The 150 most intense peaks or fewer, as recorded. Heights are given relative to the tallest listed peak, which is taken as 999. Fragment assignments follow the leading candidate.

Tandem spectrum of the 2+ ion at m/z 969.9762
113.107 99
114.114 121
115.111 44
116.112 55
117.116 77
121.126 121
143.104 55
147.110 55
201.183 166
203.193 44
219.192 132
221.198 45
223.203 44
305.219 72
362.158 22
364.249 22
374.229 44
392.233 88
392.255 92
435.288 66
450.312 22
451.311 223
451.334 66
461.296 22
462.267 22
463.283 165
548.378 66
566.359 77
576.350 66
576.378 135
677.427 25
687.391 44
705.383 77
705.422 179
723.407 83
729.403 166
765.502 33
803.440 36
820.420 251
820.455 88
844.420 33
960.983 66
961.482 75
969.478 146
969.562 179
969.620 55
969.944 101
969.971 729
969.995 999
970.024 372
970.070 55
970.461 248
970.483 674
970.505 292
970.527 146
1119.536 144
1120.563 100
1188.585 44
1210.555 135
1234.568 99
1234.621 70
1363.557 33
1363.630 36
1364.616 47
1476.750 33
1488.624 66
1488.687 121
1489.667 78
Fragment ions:
- reporter, 113.107
- reporter, 114.114
- reporter, 115.111
- reporter, 116.112
- reporter, 117.116
- a1, 364.249
- a2, 435.288
- y1, 451.311
- b2, 463.283
- a3, 548.378
- b4-18, 687.391
- b4, 705.422
- y3, 729.403
- b5, 820.420
- y4, 844.420
- precursor-18(2+), 960.983
- precursor-18(2+)+i, 961.482
- y7, 1119.536
- b9, 1210.555
- y8, 1234.568
- y9, 1363.630
- b11, 1488.687
Match: (+304.21)-SAIEN(+0.98)STSDYDK(+304.21)
Assignment confidence: 0.99
Molecular formula: C68[13C]14H131N19[15N]2O32; Explained intensity: 27%; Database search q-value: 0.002; Observed mass: 1937.938 Da

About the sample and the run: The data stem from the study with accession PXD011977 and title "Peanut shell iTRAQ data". Source species: Arachis hypogaea. Recorded for this sample: run type: fraction series; material: shell; extract: high-pH reversed-phase peptide fraction; itraq channels: mixed treatment conditions. The digestion used trypsin. The spectra were recorded on TripleTOF 5600.